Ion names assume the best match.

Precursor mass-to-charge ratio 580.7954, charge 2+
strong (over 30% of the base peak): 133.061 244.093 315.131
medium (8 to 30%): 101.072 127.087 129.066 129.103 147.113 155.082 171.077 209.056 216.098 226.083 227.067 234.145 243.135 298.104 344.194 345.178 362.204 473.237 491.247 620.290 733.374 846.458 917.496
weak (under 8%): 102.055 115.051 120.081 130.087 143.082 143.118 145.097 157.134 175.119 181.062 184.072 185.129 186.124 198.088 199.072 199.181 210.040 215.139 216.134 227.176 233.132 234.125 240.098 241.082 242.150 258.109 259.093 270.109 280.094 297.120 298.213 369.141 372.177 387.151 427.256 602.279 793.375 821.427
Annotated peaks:
- 147.113: y1
- 234.145: y2
- 362.204: y3
- 491.247: y4
- 620.290: y5
- 733.374: y6
- 846.458: y7
- 917.496: y8
- 244.093: b2
- 315.131: b3
- 129.103: y1-H2O
- 130.087: y1-NH3
- 216.134: y2-H2O
- 344.194: y3-H2O
- 345.178: y3-NH3
- 473.237: y4-H2O
- 602.279: y5-H2O
- 226.083: b2-H2O
- 227.067: b2-NH3
- 297.120: b3-H2O
- 298.104: b3-NH3
- 216.098: a2
- 157.134: int AL-CO
- 185.129: int AL
- 199.181: int LL-CO
- 215.139: int LE-CO
- 227.176: int LL
- 240.098: int EQ-H2O
- 241.082: int EE-H2O
- 243.135: int LE
- 258.109: int EQ
- 259.093: int EE
- 298.213: int ALL
- 369.141: int EEQ-H2O
- 372.177: int LEE
- 387.151: int EEQ
- 427.256: int ALLE
- 101.072: Q immonium
- 102.055: E immonium
Ranked matches:
#1 DQALLEEQSK - 99%
Formula: C48H81N13O20
Precursor error: +3.6 ppm
Matched intensity: 69%
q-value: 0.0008
Protein's organism: Equus caballus
Observed mass: 1159.576 Da
Order not fixed by the main ion series: D1-Q2

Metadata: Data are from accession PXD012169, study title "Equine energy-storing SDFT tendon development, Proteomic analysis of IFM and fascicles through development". The sample comes from Equus caballus. Recorded for this sample: material: superficial digital flexor tendon interfascicular matrix; time: 0 days (not weight-bearing). Proteolysis: trypsin. These spectra were measured on Q Exactive.